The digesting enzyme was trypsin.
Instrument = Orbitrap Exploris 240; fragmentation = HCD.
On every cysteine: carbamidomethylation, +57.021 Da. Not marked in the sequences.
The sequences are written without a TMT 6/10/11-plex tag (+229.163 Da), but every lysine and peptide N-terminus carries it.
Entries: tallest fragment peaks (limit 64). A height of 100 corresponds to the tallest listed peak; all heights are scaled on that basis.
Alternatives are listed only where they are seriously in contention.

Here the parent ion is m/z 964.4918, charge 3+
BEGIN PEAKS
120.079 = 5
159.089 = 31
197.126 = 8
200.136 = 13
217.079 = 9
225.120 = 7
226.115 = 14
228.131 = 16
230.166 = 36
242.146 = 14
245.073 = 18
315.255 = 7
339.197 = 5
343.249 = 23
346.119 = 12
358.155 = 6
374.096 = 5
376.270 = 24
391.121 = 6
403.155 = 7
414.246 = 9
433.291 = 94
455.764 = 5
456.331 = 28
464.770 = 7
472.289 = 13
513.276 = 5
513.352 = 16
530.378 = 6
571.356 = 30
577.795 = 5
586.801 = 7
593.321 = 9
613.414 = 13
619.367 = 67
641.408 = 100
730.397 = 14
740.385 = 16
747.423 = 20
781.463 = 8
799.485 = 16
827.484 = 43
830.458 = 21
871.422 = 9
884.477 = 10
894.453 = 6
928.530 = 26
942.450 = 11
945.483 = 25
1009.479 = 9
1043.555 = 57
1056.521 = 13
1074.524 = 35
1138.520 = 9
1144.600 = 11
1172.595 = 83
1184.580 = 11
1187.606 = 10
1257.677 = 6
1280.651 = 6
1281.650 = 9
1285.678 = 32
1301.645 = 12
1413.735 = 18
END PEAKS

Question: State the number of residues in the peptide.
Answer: Residue count: 20.

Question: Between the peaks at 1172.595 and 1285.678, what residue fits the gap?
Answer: The step is 113.083; leucine or isoleucine (L/I) has residue mass 113.084 and matches it.

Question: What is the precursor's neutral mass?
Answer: In daltons, 2890.454, from (m/z − 1.00728) × 3.

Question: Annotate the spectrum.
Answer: 376.270 = y1, 433.291 = y2, 619.367 = y3, 747.423 = y4, 894.453 = y5, 1009.479 = y6, 1138.520 = y7, 343.249 = b1, 456.331 = b2, 513.352 = b3, 641.408 = b4, 827.484 = b5, 928.530 = b6, 1043.555 = b7, 1172.595 = b8, 1285.678 = b9, 1413.735 = b10, 730.397 = y4-NH3, 830.458 = y5-CH4SO, 945.483 = y6-CH4SO, 1074.524 = y7-CH4SO, 1187.606 = y8-CH4SO, 1301.645 = y9-CH4SO, 315.255 = a1, 613.414 = a4, 799.485 = a5, 1144.600 = a8, 1257.677 = a9, 200.136 = internal LN-CO, 217.079 = internal TD, 228.131 = internal LN, 242.146 = internal LQ, 245.073 = internal DE, 346.119 = internal TDE, 358.155 = internal DEL, 391.121 = internal DM[Oxidation]Q, 403.155 = internal WTD, 159.089 = immonium W, 230.166 = whole tag

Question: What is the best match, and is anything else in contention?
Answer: LIGQWTDELQLNIEDM[Oxidation]QWGK 99%

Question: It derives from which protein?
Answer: Metabotropic glutamate receptor 7 (Grm7, Q68ED2), residues 494 to 513.

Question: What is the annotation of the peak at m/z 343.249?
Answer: The peak at m/z 343.249 belongs to b1, i.e. the first residue (L), charge 1+.

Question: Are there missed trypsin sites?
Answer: None.

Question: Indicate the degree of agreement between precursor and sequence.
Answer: The deviation from the calculated m/z of 964.5053 is -14.0 ppm.